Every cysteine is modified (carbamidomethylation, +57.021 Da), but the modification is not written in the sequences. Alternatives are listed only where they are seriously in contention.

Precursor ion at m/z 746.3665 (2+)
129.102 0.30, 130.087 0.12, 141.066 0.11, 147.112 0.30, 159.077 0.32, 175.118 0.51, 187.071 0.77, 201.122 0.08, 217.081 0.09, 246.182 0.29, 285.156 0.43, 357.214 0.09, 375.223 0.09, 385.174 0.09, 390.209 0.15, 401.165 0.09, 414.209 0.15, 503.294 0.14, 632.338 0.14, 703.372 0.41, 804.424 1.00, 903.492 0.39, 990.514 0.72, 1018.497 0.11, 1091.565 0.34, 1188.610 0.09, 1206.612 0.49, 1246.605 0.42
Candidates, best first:
1. GEVDTSVTAELGSAR 0.99
Modified residues: none
Calculated mass: 1490.7213 Da
Precursor mass error: -1.9 ppm
Backbone bonds with an ion: 11 of 14
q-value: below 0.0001
Precursor neutral mass: 1490.718 Da
What each peak is: 159.077 is a2, 175.118 is y1, 187.071 is b2, 201.122 is internal VT, 217.081 is internal DT, 390.209 is y4, 401.165 is b4, 503.294 is y5, 632.338 is y6, 703.372 is y7, 804.424 is y8, 903.492 is y9, 990.514 is y10, 1091.565 is y11, 1206.612 is y12

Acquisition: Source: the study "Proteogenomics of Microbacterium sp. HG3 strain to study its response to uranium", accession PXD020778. The specimen is from Microbacterium sp. Conditions of this sample: strain: HG3. Protease used: trypsin. MS/MS acquired on Q Exactive HF.